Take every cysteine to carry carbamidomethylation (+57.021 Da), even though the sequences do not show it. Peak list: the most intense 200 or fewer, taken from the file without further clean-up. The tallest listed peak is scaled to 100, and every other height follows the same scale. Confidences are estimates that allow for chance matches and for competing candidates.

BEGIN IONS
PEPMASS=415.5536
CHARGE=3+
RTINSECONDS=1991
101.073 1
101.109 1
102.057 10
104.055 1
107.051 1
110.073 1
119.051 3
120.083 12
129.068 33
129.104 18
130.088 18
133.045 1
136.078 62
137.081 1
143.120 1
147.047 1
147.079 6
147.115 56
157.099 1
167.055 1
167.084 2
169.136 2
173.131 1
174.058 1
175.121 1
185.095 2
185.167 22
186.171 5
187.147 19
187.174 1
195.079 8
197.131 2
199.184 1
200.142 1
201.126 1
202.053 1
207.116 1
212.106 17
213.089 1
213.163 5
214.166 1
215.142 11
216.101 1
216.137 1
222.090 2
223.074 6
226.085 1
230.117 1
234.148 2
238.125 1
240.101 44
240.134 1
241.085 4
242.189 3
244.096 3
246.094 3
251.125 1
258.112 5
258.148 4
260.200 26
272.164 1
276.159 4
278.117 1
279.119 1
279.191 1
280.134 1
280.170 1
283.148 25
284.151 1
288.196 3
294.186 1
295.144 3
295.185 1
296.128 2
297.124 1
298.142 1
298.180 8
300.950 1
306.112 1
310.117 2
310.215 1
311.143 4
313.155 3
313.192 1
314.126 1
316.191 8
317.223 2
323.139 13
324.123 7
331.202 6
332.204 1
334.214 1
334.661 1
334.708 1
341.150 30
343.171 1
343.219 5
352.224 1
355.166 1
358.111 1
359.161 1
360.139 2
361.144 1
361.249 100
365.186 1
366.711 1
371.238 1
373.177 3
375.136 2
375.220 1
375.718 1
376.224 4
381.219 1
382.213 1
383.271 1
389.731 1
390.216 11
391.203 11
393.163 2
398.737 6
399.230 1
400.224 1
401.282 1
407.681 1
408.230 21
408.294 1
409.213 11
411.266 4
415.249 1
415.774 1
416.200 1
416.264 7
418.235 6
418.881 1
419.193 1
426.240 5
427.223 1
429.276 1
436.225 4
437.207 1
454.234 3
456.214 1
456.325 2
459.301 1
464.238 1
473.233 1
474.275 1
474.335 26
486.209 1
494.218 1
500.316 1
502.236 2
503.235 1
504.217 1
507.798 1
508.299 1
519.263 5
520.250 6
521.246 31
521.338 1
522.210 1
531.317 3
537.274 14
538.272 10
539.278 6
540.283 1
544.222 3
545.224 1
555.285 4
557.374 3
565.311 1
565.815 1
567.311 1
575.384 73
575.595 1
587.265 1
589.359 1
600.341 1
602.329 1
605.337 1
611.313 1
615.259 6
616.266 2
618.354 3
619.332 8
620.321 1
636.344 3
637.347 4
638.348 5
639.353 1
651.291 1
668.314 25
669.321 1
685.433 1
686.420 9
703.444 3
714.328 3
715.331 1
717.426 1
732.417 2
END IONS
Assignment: DGHYAAVISPSK
Assignment confidence: 0.99
PTMs: none
Formula: C55H85N15O18
Calculated monoisotopic mass: 1243.6197 Da
Backbone bonds with an ion: 9 of 11
Organism: Carnobacterium maltaromaticum
Observed mass: 1243.639 Da
What each peak is:
  101.109 Imm-K
  110.073 Imm-H
  129.104 y1-H2O
  130.088 y1-NH3
  136.078 Imm-Y
  137.081 Imm-Y isotope
  147.115 y1
  157.099 y3-H2O++
  216.137 y2-H2O
  234.148 y2
  310.117 b3
  313.192 y3-H2O
  331.202 y3
  332.204 y3 isotope
  400.224 y4-H2O
  418.235 y4
  531.317 y5
  544.222 b5
  545.224 b5 isotope
  565.311 y11++
  565.815 y11++ isotope
  587.265 a6
  615.259 b6
  616.266 b6 isotope
  714.328 b7
  715.331 b7 isotope

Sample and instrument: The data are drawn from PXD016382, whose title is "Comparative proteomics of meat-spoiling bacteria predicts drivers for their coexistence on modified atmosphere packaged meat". Proteins were digested with trypsin. The fragmentation method was HCD, and the measurements were made on Q Exactive HF-X.